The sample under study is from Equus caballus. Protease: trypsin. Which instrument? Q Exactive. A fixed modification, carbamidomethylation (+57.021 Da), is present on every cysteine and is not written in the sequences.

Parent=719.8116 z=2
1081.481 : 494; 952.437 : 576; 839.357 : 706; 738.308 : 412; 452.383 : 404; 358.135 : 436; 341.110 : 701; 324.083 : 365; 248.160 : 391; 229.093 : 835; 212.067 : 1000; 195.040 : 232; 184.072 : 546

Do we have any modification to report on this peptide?
No modification to report.

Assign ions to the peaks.
248.16 y2 +TK | 738.31 y6 | 839.36 y7 +T | 952.44 y8 +L | 1081.48 y9 +E | 229.09 b2 +NN | 358.14 b3 +E | 212.07 b2-NH3 | 341.11 b3-NH3

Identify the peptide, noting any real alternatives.
#1 NNEELTNSCETK - secure